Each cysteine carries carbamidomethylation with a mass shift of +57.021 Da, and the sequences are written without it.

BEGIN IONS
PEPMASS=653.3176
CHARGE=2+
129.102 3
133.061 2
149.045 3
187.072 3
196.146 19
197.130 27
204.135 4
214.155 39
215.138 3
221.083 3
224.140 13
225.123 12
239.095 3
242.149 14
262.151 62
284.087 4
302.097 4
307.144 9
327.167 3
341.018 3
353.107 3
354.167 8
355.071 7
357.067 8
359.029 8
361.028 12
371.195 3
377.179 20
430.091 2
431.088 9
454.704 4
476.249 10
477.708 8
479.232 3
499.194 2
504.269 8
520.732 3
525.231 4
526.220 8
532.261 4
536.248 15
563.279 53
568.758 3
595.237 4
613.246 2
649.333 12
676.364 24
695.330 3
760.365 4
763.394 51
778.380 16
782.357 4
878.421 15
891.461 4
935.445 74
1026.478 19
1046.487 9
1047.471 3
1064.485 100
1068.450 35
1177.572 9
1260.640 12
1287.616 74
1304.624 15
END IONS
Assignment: QLEGDSLSVDSR - 0.99
Chemical formula: C52H88N16O23
Monoisotopic mass: 1304.6208 Da
Mass error: -0.1 ppm
Bonds covered: 10 of 11
Neutral mass: 1304.621 Da
Matched peaks: 187.072 -> int. EG | 214.155 -> a2 | 224.140 -> b2-H2O | 225.123 -> b2-NH3 | 242.149 -> b2 | 262.151 -> y2 | 284.087 -> int. EGD-H2O | 302.097 -> int. EGD | 354.167 -> b3-NH3 | 371.195 -> b3 | 377.179 -> y3 | 476.249 -> y4 | 525.231 -> b5-H2O | 526.220 -> b5-NH3 | 563.279 -> y5 | 613.246 -> b6-NH3 | 676.364 -> y6 | 763.394 -> y7 | 878.421 -> y8 | 935.445 -> y9 | 1026.478 -> b10-H2O | 1046.487 -> y10-H2O | 1047.471 -> y10-NH3 | 1064.485 -> y10 | 1177.572 -> y11

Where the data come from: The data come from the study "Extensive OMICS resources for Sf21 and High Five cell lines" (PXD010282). Species in the dataset: Spodoptera frugiperda and Trichoplusia ni. For digestion, trypsin was used. Multiply charged fragments may be listed at their singly charged m/z, since the data were charge-deconvoluted.